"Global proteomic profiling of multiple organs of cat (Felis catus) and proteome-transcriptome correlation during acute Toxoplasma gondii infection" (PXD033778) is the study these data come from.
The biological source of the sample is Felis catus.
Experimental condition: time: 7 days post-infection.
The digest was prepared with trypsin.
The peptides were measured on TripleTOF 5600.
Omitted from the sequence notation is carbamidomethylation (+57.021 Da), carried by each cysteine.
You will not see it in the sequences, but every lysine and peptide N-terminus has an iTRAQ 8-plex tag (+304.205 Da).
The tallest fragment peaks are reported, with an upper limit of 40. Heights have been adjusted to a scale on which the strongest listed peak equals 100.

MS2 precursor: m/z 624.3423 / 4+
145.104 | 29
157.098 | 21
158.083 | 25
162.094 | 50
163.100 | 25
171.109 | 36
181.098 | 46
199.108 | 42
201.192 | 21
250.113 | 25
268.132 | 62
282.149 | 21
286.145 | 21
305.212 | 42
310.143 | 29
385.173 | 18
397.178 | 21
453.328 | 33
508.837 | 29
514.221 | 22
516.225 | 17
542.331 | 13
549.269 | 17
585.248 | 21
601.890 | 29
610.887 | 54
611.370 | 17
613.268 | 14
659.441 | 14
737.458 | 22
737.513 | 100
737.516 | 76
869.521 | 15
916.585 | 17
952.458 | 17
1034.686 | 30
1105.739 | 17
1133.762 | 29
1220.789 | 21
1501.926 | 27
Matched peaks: 305.212 = cleaved tag; 385.173 = int PTEG; 508.837 = b_4-H2O 2+; 601.890 = b_6-H2O 2+; 610.887 = b_6 2+; 737.513 = b_1; 1034.686 = b_4; 1133.762 = b_5; 1220.789 = b_6; 1501.926 = b_9-H2O
ID: KPVTVSPTTPTSPTEGEAS
Match probability: 60%
Precursor neutral mass: 2493.340 Da